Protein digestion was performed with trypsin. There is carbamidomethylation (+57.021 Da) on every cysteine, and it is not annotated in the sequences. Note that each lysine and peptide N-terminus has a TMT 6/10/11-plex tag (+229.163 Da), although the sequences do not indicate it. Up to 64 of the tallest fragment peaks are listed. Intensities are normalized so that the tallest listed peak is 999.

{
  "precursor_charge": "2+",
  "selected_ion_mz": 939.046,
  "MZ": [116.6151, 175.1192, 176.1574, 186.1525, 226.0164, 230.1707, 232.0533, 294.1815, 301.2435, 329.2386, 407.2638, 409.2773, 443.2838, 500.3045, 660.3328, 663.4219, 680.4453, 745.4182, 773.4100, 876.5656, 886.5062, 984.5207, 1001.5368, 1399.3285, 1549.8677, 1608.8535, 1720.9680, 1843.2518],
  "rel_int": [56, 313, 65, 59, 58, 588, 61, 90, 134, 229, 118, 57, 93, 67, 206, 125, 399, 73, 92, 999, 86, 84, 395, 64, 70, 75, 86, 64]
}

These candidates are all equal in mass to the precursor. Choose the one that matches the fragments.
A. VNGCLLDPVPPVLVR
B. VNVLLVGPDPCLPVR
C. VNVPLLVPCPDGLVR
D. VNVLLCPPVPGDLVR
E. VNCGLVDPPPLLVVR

VNGCLLDPVPPVLVR, labeled A.

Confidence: very high, 99%
Ions assigned:
175.1192,y1
230.1707,intact tag
294.1815,int. PVP
301.2435,a1
329.2386,b1
407.2638,int. PPVL
443.2838,b2
500.3045,b3
660.3328,b4
663.4219,y6-NH3
680.4453,y6
745.4182,a5
773.4100,b5
876.5656,y8
886.5062,b6
1001.5368,b7